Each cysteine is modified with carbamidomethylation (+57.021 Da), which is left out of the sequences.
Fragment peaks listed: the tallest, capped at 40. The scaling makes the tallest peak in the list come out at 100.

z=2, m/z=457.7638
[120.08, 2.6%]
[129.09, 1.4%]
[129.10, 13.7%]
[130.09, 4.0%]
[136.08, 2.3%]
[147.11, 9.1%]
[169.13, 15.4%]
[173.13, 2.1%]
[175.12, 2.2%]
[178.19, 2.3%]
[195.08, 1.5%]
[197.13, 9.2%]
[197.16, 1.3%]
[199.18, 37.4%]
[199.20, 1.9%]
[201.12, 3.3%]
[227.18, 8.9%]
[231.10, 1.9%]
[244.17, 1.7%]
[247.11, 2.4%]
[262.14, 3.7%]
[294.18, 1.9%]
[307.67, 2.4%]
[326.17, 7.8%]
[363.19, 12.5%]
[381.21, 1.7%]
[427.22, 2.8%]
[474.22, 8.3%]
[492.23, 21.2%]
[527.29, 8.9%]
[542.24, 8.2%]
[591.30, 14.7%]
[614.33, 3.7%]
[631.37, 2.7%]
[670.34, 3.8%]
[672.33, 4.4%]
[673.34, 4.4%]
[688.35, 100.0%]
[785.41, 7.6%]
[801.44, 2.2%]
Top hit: ILPVETDK
Match confidence: high, 99%
Other possibilities: none in contention
Bond coverage: 7 of 7
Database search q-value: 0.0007
Identified fragments: 147.11 y1 +K, 262.14 y2 +D, 363.19 y3 +T, 492.23 y4 +E, 591.30 y5 +V, 688.35 y6 +P, 801.44 y7 +L, 227.18 b2 +IL, 129.10 y1-H2O, 130.09 y1-NH3, 474.22 y4-H2O, 670.34 y6-H2O, 199.18 a2, 169.13 internal PV-CO, 197.13 internal PV, 231.10 internal ET, 326.17 internal PVE, 427.22 internal PVET, 542.24 internal PVETD

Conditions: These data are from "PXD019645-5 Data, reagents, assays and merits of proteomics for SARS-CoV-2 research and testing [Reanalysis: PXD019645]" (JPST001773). The protease here was trypsin. Source instrument: Orbitrap Fusion Lumos.